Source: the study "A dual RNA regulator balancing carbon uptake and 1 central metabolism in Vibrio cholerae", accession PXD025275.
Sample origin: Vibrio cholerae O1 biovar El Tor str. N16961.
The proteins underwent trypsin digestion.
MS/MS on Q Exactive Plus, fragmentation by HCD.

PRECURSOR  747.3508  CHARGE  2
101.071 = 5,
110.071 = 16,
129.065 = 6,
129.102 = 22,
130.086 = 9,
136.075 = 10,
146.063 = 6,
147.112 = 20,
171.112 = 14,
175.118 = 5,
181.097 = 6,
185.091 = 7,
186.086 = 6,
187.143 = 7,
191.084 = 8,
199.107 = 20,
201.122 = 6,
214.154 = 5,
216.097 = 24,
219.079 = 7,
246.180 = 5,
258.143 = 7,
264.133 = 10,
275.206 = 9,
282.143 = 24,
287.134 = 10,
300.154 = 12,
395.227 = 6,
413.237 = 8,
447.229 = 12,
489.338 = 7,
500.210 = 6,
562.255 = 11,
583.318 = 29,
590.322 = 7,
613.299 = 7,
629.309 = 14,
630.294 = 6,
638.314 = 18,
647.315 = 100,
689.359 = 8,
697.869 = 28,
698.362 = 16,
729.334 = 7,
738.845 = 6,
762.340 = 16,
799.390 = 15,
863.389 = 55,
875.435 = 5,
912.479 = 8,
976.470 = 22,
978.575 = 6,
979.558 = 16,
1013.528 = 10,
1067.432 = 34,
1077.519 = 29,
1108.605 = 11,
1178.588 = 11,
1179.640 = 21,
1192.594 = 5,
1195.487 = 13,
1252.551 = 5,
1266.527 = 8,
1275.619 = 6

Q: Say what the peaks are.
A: 101.071 [imm Q]; 129.102 [y1-H2O]; 130.086 [y1-NH3]; 147.112 [y1]; 191.084 [a2]; 219.079 [b2]; 258.143 [y2-NH3]; 282.143 [internal-PTT-H2O]; 300.154 [internal-PTT]; 413.237 [internal-PTTI]; 500.210 [b5-H2O]; 583.318 [y5-CH4SO]; 613.299 [b6-H2O]; 629.309 [y11-H2O^2]; 630.294 [y5-NH3]; 638.314 [y11^2]; 647.315 [y5]; 762.340 [y6]; 799.390 [y7-CH4SO]; 863.389 [y7]; 912.479 [y8-CH4SO]; 976.470 [y8]; 1013.528 [y9-CH4SO]; 1077.519 [y9]; 1275.619 [y11]

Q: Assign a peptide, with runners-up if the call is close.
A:
* MSPTTITDPM(ox)QQK (99%)

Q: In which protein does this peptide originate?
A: Membrane protein insertase YidC (yidC, Q9KVY4), residues 479 to 491.

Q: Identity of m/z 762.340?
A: m/z: 762.340 | Ion: y6 | Description: the last 6 residues (DPMQQK), charge 1+

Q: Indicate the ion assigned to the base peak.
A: For m/z 647.315, the assignment is y5: the last 5 residues (PMQQK), charge 1+.